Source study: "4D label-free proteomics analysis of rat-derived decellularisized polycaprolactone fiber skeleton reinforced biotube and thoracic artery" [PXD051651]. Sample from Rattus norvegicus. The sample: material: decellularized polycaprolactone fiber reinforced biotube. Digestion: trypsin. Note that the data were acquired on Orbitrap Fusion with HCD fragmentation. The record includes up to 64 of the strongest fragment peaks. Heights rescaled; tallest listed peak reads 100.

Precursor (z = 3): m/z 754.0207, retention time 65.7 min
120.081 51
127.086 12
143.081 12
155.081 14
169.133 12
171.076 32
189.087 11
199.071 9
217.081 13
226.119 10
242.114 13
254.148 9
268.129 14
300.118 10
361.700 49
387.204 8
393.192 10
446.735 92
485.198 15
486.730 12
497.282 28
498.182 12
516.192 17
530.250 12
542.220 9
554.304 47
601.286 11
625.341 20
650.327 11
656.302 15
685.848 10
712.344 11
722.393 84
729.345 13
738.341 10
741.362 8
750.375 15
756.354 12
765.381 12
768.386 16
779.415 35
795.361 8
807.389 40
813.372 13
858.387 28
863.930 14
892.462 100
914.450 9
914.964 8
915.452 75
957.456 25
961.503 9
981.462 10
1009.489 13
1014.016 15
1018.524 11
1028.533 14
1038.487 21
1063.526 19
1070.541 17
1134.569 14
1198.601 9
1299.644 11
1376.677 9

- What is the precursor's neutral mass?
  Evaluating 3 × (m/z − 1.00728) gives 2259.040 Da.

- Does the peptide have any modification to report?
  No, none.

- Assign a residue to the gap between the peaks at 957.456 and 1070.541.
  That is a gap of 113.085, so it matches leucine or isoleucine (L/I) (residue mass 113.084).

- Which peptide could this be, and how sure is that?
  1. ESTDTIDQATQLVEQAHSMR (confidence 99%)

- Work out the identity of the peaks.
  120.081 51 n/a
127.086 12 n/a
143.081 12 n/a
155.081 14 n/a
169.133 12 n/a
171.076 32 n/a
189.087 11 a2
199.071 9 b2-H2O
217.081 13 b2
226.119 10 n/a
242.114 13 n/a
254.148 9 n/a
268.129 14 n/a
300.118 10 b3-H2O
361.700 49 n/a
387.204 8 n/a
393.192 10 y3
446.735 92 n/a
485.198 15 n/a
486.730 12 n/a
497.282 28 n/a
498.182 12 n/a
516.192 17 b5-H2O
530.250 12 y4
542.220 9 n/a
554.304 47 n/a
601.286 11 y5
625.341 20 n/a
650.327 11 y11++
656.302 15 n/a
685.848 10 y12++
712.344 11 n/a
722.393 84 n/a
729.345 13 y6
738.341 10 n/a
741.362 8 y13-NH3++
750.375 15 n/a
756.354 12 n/a
765.381 12 n/a
768.386 16 n/a
779.415 35 n/a
795.361 8 n/a
807.389 40 y14++
813.372 13 n/a
858.387 28 y7
863.930 14 y15++
892.462 100 n/a
914.450 9 y16++
914.964 8 n/a
915.452 75 n/a
957.456 25 y8
961.503 9 n/a
981.462 10 n/a
1009.489 13 n/a
1014.016 15 n/a
1018.524 11 n/a
1028.533 14 n/a
1038.487 21 n/a
1063.526 19 n/a
1070.541 17 y9
1134.569 14 n/a
1198.601 9 y10
1299.644 11 y11
1376.677 9 n/a

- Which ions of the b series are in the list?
  b2.

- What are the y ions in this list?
  y3, y4, y5, y6, y7, y8, y9, y10, y11, y12, y14, y15 and y16.

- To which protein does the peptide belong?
  Laminin subunit alpha-4 (Lama4, F1LTF8), residues 366 to 385 (other genes whose proteins hold it: 1).